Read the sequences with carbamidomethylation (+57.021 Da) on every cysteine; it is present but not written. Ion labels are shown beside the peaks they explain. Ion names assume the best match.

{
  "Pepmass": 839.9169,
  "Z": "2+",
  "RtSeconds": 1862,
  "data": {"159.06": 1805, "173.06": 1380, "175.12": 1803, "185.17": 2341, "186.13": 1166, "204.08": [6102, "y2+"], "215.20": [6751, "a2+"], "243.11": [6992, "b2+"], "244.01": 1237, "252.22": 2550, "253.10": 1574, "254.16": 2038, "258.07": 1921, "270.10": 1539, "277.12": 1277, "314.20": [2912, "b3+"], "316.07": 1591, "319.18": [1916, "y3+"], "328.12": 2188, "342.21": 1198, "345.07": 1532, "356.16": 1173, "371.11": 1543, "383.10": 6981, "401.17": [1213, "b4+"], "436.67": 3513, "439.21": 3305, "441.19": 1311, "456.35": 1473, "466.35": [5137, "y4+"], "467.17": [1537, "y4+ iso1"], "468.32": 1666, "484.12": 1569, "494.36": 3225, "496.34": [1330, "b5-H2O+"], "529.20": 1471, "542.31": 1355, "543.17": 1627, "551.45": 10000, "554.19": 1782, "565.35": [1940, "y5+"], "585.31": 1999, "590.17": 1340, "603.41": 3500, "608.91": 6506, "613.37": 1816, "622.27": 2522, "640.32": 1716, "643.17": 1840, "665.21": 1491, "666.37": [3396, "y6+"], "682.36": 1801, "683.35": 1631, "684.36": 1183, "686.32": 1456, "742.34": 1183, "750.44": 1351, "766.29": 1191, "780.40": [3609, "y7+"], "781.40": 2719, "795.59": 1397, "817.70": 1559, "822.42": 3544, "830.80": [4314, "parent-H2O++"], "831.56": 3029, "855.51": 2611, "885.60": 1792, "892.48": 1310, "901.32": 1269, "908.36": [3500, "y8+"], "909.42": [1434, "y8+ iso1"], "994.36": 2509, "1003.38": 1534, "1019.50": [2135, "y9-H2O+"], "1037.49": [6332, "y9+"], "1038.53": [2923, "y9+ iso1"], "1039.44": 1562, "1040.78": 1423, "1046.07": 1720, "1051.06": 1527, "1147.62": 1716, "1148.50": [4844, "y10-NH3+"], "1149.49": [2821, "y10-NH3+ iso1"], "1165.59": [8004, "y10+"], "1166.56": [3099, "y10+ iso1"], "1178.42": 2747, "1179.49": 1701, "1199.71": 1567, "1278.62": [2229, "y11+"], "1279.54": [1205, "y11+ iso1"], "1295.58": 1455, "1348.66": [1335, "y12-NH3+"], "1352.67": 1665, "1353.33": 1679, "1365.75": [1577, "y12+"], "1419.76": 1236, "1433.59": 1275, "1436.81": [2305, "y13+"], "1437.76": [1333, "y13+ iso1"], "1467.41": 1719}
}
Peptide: LEASIQEQNTVFDGK - firm
Mods: none; Bond coverage: 12 of 14; Measured neutral mass: 1677.819 Da; Order taken from the database: L1-E2, G14-K15

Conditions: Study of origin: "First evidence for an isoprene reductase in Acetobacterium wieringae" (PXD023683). enzyme=trypsin. These are HCD spectra acquired on Orbitrap Fusion Lumos. Expect fragment mass errors of up to 0.5 m/z.